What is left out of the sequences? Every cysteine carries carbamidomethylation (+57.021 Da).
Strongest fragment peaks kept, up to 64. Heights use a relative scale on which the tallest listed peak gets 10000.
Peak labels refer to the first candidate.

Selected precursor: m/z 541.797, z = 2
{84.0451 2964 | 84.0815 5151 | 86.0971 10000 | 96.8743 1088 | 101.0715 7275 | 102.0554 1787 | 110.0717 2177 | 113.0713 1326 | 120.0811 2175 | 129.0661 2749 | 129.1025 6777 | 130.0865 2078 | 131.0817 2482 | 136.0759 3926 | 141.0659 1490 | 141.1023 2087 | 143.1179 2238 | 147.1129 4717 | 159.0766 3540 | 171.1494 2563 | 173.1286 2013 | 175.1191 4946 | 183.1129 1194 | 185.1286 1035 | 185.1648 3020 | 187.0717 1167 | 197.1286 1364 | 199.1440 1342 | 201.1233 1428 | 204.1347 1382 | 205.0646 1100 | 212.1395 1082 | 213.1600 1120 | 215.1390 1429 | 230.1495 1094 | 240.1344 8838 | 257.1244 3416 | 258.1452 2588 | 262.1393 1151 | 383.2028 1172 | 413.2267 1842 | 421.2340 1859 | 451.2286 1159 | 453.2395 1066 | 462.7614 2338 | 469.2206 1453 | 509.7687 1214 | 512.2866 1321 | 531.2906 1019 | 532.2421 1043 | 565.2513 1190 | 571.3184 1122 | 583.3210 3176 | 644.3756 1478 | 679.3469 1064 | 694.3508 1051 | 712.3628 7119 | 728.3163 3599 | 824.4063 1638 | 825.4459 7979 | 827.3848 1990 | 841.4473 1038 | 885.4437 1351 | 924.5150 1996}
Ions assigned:
84.0451,immonium E-H2O
84.0815,immonium K-NH3
86.0971,immonium L/I
102.0554,immonium E
110.0717,immonium H
129.1025,y1-H2O
130.0865,y1-NH3
131.0817,a2
141.0659,b2-H2O
147.1129,y1
159.0766,b2
173.1286,internal TV-CO
183.1129,internal TV-H2O
185.1648,internal VI-CO
201.1233,internal TV
213.1600,internal VI
230.1495,a3
240.1344,b3-H2O
258.1452,b3
262.1393,y2
413.2267,y7(2+)
451.2286,internal IEAH
462.7614,y8(2+)
512.2866,y4
583.3210,y5
694.3508,y6-H2O
712.3628,y6
825.4459,y7
924.5150,y8
Candidate: GTVIEAHLDK, almost certain
Mods: none
Molecular formula: C47H79N13O16
Calculated mass: 1081.5768 Da
Bond coverage: 7 of 9
Observed mass: 1081.579 Da

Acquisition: Sample conditions: organism: Synechococcus; treatment: cyanophage infection. Cleaved with trypsin. MS/MS on Q Exactive, fragmentation by HCD.